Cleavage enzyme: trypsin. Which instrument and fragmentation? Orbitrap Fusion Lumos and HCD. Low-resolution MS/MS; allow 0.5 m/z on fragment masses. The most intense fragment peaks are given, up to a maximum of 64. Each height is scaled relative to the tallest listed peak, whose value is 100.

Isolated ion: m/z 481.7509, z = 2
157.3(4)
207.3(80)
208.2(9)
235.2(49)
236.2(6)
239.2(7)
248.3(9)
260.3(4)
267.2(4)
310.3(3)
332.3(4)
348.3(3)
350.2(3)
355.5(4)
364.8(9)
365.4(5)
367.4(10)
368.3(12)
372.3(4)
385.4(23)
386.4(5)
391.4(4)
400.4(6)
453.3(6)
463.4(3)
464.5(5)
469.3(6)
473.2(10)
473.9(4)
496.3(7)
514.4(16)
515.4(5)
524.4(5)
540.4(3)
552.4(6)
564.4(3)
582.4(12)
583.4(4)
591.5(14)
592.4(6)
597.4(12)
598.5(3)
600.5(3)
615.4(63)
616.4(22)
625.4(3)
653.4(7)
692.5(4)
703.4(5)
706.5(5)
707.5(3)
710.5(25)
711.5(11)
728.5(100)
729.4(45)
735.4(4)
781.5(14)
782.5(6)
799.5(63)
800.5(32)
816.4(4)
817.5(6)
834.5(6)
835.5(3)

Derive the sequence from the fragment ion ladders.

For precursor m/z 481.7509 and charge 2+: neutral mass 961.487 Da.

y series (read from the C-terminus; start 19.018, water plus a proton):
y2 248.3: +229.3 = a mass that would fit D + N, or K/Q + T
y3 385.4: +137.1 = H
y4 514.4: +129.0 = E
y5 615.4: +101.0 = T
y6 728.5: +113.1 = L/I
y7 799.5: +71.0 = A
From the final y ion to the whole peptide (MH+): 163.0 = Y

Reading from the N-terminal end, the b series starts at a proton (1.007):
b 235.2: +234.2 = an unassigned stretch
b 348.3: +113.1 = L/I
b 816.4: +468.1 = an unassigned stretch
Remaining mass between the last b ion and MH+ - H2O: 128.1 = K/Q

Given the precursor mass, the b ion at 816.4 and the y ion at 248.3 break bonds that are 101.2 apart: T

With a calculated mass of 961.487 Da, YALTEHTK is the matched peptide. These steps cannot tell L from I or K from Q.

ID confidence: secure
Ion assignments: 207.3 is a2 | 235.2 is b2 | 248.3 is y2 | 348.3 is b3 | 364.8 is y6^2 | 367.4 is y3-H2O | 368.3 is y3-NH3 | 385.4 is y3 | 386.4 is y3 isotope | 473.2 is p-H2O^2 | 496.3 is y4-H2O | 514.4 is y4 | 515.4 is y4 isotope | 597.4 is y5-H2O | 615.4 is y5 | 616.4 is y5 isotope | 710.5 is y6-H2O | 728.5 is y6 | 729.4 is y6 isotope | 781.5 is y7-H2O | 799.5 is y7 | 800.5 is y7 isotope | 816.4 is b7